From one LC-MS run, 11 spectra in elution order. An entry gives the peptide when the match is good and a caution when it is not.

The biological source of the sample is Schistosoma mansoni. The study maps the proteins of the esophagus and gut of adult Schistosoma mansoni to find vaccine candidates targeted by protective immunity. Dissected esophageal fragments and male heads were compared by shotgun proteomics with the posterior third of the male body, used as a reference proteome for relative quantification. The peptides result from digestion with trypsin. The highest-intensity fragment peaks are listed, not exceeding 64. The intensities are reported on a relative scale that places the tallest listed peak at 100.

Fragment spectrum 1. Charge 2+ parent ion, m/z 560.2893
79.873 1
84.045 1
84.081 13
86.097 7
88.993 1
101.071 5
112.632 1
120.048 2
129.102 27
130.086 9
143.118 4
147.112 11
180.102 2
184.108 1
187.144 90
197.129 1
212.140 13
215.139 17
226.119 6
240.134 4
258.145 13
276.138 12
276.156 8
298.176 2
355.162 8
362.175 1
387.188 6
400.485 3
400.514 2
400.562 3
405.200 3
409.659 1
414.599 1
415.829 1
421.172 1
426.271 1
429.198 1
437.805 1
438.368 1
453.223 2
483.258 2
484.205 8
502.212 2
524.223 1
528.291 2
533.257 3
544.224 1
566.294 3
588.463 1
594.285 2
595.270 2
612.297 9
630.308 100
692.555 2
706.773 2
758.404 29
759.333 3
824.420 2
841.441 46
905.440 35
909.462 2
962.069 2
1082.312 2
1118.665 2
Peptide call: TLM(+15.99)KPQEEK
Estimated confidence: 99%
PTMs: oxidation on M3; Calculated mass: 1118.5642 Da; Mass error: -0.1 ppm; Backbone bonds with an ion: 7 of 8; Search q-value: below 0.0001
Ions assigned: 84.045 = immonium E-H2O, 84.081 = immonium K-NH3, 86.097 = immonium L/I, 101.071 = immonium Q, 129.102 = y1-H2O, 130.086 = y1-NH3, 147.112 = y1, 187.144 = a2, 197.129 = b2-H2O, 215.139 = b2, 226.119 = int PQ, 258.145 = y2-H2O, 276.138 = int M(+15.99)K, 276.156 = y2, 298.176 = b3-CH4SO, 355.162 = int PQE, 362.175 = b3, 387.188 = y3-H2O, 405.200 = y3, 426.271 = b4-CH4SO, 453.223 = y7^2, 483.258 = int KPQE, 484.205 = int PQEE, 528.291 = precursor-CH4SO^2, 533.257 = y4, 612.297 = y5-H2O, 630.308 = y5, 758.404 = y6, 841.441 = y7-CH4SO, 905.440 = y7, 909.462 = b8-CH4SO

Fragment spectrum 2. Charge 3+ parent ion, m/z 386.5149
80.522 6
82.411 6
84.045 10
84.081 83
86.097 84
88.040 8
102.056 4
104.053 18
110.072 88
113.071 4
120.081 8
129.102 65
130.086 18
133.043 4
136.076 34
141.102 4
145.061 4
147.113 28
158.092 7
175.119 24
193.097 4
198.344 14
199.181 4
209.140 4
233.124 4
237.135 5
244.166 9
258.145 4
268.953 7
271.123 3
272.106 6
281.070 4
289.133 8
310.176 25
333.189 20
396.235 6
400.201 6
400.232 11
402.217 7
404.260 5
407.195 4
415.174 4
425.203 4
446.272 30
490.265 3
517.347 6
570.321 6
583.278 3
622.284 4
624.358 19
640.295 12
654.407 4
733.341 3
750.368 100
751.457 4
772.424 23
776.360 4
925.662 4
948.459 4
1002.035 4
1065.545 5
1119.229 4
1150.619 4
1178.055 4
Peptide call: C(+57.02)KIDGGTDYK as its M+1 isotope
Estimated confidence: 90%
PTMs: carbamidomethylation on C1; Calculated mass: 1155.5230 Da; Backbone bonds with an ion: 7 of 9
Ions assigned: 84.081 = immonium K-NH3, 86.097 = immonium L/I, 88.040 = immonium D, 129.102 = y1-H2O, 130.086 = y1-NH3, 133.043 = a1, 136.076 = immonium Y, 147.113 = y1, 193.097 = b3-NH3^2, 271.123 = b2-H2O, 272.106 = b2-NH3, 289.133 = b2, 310.176 = y2, 402.217 = b3, 407.195 = y3-H2O, 425.203 = y3, 583.278 = y5, 622.284 = y6-H2O, 640.295 = y6

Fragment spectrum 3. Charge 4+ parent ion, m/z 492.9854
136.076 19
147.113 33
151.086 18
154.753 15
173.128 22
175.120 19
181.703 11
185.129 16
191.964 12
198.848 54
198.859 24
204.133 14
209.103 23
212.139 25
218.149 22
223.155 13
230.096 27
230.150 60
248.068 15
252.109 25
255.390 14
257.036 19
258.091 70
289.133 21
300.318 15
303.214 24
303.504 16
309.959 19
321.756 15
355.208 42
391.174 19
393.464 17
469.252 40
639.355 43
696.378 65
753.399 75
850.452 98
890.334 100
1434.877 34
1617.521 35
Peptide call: KTPC(+57.02)KPC(+57.02)SC(+57.02)PGGGLNHAK
Estimated confidence: 99%
PTMs: carbamidomethylation on C4, carbamidomethylation on C7 and carbamidomethylation on C9; Calculated mass: 1967.9128 Da; Mass error: -0.2 ppm; Backbone bonds with an ion: 9 of 17; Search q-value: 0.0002
Ions assigned: 147.113 = y1, 209.103 = int HA, 212.139 = b2-H2O, 218.149 = y2, 230.096 = int PC(+57.02)-CO, 230.150 = b2, 248.068 = int C(+57.02)S, 252.109 = int NH, 258.091 = int PC(+57.02), 289.133 = int C(+57.02)K, 355.208 = y3, 469.252 = y4, 639.355 = y6, 696.378 = y7, 753.399 = y8, 850.452 = y9

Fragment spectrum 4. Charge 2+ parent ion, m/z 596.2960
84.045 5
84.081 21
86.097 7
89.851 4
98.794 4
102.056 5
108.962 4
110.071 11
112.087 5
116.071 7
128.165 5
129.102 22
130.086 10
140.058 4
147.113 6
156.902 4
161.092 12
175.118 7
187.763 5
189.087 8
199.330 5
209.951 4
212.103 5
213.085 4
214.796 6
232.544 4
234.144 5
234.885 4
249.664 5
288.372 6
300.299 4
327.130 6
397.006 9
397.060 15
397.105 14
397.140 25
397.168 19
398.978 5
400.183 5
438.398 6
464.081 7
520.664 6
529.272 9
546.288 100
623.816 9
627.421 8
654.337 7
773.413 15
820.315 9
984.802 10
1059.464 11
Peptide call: TSTENIPNTSK
Estimated confidence: 99%
PTMs: none; Calculated mass: 1190.5779 Da; Mass error: -0.4 ppm; Backbone bonds with an ion: 5 of 10; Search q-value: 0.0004
Ions assigned: 84.045 = immonium E-H2O, 84.081 = immonium K-NH3, 86.097 = immonium L/I, 102.056 = immonium E, 129.102 = y1-H2O, 130.086 = y1-NH3, 147.113 = y1, 161.092 = a2, 189.087 = b2, 234.144 = y2, 400.183 = int PNTS, 546.288 = y5, 773.413 = y7

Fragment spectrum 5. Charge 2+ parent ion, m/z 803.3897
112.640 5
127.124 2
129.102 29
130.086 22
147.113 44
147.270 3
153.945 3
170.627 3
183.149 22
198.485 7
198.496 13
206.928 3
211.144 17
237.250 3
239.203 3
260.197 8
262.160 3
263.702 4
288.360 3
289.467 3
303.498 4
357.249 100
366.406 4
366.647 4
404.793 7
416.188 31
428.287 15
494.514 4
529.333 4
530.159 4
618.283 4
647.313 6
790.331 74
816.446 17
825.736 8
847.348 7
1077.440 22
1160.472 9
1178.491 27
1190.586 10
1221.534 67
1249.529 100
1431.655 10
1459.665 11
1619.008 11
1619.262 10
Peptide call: RGSDTTGDGTETAPLK
Estimated confidence: 99%
PTMs: none; Calculated mass: 1604.7642 Da; Mass error: +0.4 ppm; Backbone bonds with an ion: 9 of 15; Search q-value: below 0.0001
Ions assigned: 129.102 = y1-H2O, 130.086 = y1-NH3, 147.113 = y1, 183.149 = int PL-CO, 211.144 = int PL, 260.197 = y2, 357.249 = y3, 416.188 = b4, 428.287 = y4, 529.333 = y5, 618.283 = b6, 790.331 = b8, 816.446 = y8, 847.348 = b9, 1077.440 = b11, 1160.472 = b12-H2O, 1178.491 = b12, 1190.586 = y12, 1221.534 = a13, 1249.529 = b13, 1431.655 = y15-H2O, 1459.665 = b15

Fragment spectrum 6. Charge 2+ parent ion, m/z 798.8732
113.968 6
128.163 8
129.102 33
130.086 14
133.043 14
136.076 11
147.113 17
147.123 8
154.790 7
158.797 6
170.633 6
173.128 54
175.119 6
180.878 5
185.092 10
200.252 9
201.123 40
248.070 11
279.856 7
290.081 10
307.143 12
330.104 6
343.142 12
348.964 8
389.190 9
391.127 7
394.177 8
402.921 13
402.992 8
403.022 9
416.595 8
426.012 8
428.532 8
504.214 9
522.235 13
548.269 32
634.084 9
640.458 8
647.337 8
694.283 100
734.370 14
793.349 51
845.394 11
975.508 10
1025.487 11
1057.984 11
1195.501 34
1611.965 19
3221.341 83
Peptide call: C(+57.02)SLNM(+15.99)LQSVGNETK
Estimated confidence: 90%
PTMs: carbamidomethylation on C1 and oxidation on M5; Calculated mass: 1595.7283 Da; Mass error: +2.2 ppm; Backbone bonds with an ion: 6 of 13; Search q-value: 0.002
Ions assigned: 129.102 = y1-H2O, 130.086 = y1-NH3, 133.043 = a1, 147.113 = y1, 248.070 = b2, 343.142 = b3-H2O, 548.269 = y5, 647.337 = y6, 734.370 = y7, 845.394 = y8-NH3, 975.508 = y9

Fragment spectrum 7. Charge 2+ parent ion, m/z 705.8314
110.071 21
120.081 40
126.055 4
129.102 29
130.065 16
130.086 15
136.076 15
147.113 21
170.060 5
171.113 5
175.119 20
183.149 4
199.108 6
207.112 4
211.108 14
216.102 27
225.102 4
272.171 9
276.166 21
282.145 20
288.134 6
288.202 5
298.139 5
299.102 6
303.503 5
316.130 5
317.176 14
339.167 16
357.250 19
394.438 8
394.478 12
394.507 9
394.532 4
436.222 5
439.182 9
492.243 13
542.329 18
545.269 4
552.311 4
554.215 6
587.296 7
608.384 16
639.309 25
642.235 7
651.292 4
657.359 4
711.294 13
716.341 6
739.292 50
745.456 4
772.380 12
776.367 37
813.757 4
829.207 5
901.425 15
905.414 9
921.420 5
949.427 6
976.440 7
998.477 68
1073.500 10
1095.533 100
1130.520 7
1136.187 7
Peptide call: WEPPEDDGGAPIK
Estimated confidence: 99%
PTMs: none; Calculated mass: 1409.6463 Da; Mass error: +1.4 ppm; Backbone bonds with an ion: 8 of 12; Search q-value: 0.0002
Ions assigned: 129.102 = y1-H2O, 130.086 = y1-NH3, 147.113 = y1, 288.134 = a2, 316.130 = b2, 357.250 = y3, 439.182 = int PPED, 542.329 = y6, 657.359 = y7, 772.380 = y8, 901.425 = y9, 998.477 = y10, 1095.533 = y11

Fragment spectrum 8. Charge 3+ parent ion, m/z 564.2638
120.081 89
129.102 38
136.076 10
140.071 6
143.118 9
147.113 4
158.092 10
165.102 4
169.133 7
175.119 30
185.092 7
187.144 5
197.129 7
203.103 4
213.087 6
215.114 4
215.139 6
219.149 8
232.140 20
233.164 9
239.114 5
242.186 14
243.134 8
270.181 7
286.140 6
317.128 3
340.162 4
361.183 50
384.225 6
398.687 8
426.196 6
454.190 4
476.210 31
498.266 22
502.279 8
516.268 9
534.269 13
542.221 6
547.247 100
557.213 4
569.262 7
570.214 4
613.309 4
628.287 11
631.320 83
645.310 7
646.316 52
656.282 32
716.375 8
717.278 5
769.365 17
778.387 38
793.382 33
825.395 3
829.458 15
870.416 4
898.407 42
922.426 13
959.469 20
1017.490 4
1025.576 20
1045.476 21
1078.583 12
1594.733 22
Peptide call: TTHC(+57.02)GVLEFVADEGR
Estimated confidence: 90%
PTMs: carbamidomethylation on C4; Calculated mass: 1689.7781 Da; Mass error: -5.0 ppm; Backbone bonds with an ion: 12 of 14; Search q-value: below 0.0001
Ions assigned: 120.081 = immonium F, 158.092 = y1-NH3, 175.119 = y1, 185.092 = b2-H2O, 203.103 = b2, 215.114 = y2-NH3, 215.139 = int LE-CO, 232.140 = y2, 239.114 = int TH, 243.134 = int LE, 270.181 = int GVL, 286.140 = int VAD, 317.128 = int C(+57.02)GV, 340.162 = b3, 361.183 = y3, 454.190 = int HC(+57.02)GV, 476.210 = y4, 547.247 = y5, 557.213 = b5, 628.287 = a6, 646.316 = y6, 656.282 = b6, 769.365 = b7, 793.382 = y7, 870.416 = a8, 898.407 = b8, 922.426 = y8, 1017.490 = y9-H2O, 1045.476 = b9

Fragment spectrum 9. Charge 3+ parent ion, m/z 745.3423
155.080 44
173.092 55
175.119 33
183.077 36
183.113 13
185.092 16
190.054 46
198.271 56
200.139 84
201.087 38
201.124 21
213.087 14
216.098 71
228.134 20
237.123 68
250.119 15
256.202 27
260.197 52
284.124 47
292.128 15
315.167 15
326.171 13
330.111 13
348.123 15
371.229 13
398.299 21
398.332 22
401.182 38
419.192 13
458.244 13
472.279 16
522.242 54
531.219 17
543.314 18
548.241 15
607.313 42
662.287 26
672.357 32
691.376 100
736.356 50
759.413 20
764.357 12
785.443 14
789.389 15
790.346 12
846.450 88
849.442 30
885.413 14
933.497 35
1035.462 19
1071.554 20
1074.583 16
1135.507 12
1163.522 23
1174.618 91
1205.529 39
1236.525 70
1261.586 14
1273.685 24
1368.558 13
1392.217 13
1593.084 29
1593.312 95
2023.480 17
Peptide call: EATYQNFREDMIEAM(+15.99)ELK
Estimated confidence: 90%
PTMs: oxidation on M15; Calculated mass: 2233.0031 Da; Mass error: +0.9 ppm; Backbone bonds with an ion: 7 of 17; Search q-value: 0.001
Ions assigned: 173.092 = a2, 183.077 = b2-H2O, 201.087 = b2, 260.197 = y2, 284.124 = b3-H2O, 330.111 = int EAM(+15.99)-H2O, 348.123 = int EAM(+15.99), 371.229 = y3-H2O, 472.279 = y4-CH4SO, 543.314 = y5-CH4SO, 607.313 = y5, 672.357 = y6-CH4SO, 736.356 = y6, 764.357 = y12^2, 785.443 = y7-CH4SO, 849.442 = y7, 885.413 = y14^2, 1236.525 = b10-H2O, 1368.558 = b11-NH3
Apparently also in the isolation window: SQVTNLSGIEWVR (2+), giving 175.119 = y1, 216.098 = b2, 315.167 = b3, 759.413 = y6, 846.450 = y7, 1174.618 = y10, 1273.685 = y11

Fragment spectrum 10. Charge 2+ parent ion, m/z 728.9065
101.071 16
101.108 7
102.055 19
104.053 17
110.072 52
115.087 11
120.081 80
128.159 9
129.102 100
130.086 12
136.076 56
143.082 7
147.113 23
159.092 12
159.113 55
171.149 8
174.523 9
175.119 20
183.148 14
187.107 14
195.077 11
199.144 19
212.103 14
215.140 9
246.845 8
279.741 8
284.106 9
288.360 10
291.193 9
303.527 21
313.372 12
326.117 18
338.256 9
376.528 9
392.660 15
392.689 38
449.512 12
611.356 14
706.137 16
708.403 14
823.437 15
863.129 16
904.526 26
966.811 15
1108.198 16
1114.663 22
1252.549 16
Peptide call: NPMPLPVGPFIFK
Estimated confidence: 90%
PTMs: none; Calculated mass: 1455.7948 Da; Mass error: +2.5 ppm; Backbone bonds with an ion: 5 of 12; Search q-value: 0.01
Ions assigned: 101.108 = immonium K, 104.053 = immonium M, 120.081 = immonium F, 129.102 = y1-H2O, 130.086 = y1-NH3, 147.113 = y1, 195.077 = b2-NH3, 212.103 = b2, 326.117 = b3-NH3, 611.356 = int PVGPFI, 708.403 = y6, 904.526 = y8, 1114.663 = y10

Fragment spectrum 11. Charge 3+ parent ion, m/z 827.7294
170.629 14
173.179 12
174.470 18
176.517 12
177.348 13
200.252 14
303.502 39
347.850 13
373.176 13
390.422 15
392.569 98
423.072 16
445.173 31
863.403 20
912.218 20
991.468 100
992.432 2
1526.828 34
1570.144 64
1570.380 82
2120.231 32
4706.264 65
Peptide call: (-17.03)-QFADFSQELGLASLGASEEEITR
Estimated confidence: 60%
Ions assigned: 445.173 = b4, 863.403 = y7, 991.468 = y9